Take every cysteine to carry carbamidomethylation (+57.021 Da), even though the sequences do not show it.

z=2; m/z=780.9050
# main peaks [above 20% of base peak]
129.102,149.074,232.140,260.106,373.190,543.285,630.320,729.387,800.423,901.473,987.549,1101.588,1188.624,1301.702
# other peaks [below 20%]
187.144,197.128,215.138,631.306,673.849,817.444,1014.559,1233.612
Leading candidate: MQLSSLTAVSPVDGR, 99%
Formula: C65H113N19O23S
Calculated mass: 1559.7977 Da
Precursor error: -1.5 ppm
Cleavages seen: 10 of 14
Organism: Pseudomonas putida
Order not fixed by the main ion series: M1-Q2, P11-D13, G14-R15
Fragment matches:
260.106,b2
901.473,y9
630.320,y6
1188.624,y12
232.140,y2
729.387,y7
800.423,y8
1301.702,y13
373.190,b3
1101.588,y11
543.285,y5
215.138,internal LT
1014.559,y10
187.144,internal LT-CO
197.128,internal PV

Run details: Species of origin: Pseudomonas putida KT2440. Sample details: strain: PaW85 (KT2440 isogenic); material: whole cells; genotype: wild type; medium: M9 glucose + casamino acids; time: mid-log phase. The proteins were cleaved with trypsin. Measurements were performed with LTQ Orbitrap XL as the instrument.